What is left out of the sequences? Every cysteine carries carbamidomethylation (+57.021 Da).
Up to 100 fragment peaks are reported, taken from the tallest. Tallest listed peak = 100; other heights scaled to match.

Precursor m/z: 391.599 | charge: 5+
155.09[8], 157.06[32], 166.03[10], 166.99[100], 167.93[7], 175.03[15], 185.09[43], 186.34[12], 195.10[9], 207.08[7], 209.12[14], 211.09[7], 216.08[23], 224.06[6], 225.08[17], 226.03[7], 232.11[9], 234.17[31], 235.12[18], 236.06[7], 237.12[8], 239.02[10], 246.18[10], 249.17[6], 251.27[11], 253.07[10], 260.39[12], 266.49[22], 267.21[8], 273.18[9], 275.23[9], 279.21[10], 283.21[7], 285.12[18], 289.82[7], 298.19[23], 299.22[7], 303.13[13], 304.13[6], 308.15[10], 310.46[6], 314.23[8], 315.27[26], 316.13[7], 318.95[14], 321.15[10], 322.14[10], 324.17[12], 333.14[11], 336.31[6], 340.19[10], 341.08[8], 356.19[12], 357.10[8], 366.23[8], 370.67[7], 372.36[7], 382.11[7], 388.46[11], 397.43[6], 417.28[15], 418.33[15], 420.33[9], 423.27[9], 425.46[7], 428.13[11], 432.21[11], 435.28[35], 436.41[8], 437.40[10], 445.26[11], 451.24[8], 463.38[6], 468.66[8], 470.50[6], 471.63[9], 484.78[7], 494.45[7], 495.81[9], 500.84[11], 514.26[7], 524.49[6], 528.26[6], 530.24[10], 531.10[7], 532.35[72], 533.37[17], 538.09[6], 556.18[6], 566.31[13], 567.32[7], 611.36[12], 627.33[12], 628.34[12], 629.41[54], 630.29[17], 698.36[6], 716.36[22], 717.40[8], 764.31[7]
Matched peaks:
- 185.09: y1 +R[Label:13C(6)15N(4)]
- 298.19: y2 +L
- 435.28: y3 +H
- 532.35: y4 +P
- 629.41: y5 +P
- 716.36: y6 +S
- 234.17: b2 +K[Label:13C(6)15N(2)]P
- 321.15: b3 +S
- 500.84: b9^2
- 417.28: y3-H2O
- 698.36: y6-H2O
- 436.41: y3 M+1
- 533.37: y4 M+1
- 630.29: y5 M+1
- 717.40: y6 M+1
Interpretation: K[Label:13C(6)15N(2)]PSPQDSHDTHSPPHLR[Label:13C(6)15N(4)]
Confidence in the match: 0.99
Modifications: a heavy SILAC label on K1 and a heavy SILAC label on R17; Chemical formula: C70[13C]12H126N22[15N]6O27; Explained intensity: 28%; Bond coverage: 9 of 16; Organism: Homo sapiens; Measured neutral mass: 1952.959 Da; Order not fixed by the main ion series: K1-P2, P4-D9, T10-H11

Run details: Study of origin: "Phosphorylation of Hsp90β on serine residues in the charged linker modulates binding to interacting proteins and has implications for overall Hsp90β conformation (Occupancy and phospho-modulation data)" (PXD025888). Material from Homo sapiens was analysed. The spectra were recorded on Orbitrap Fusion. Low-resolution MS/MS; allow 0.5 m/z on fragment masses.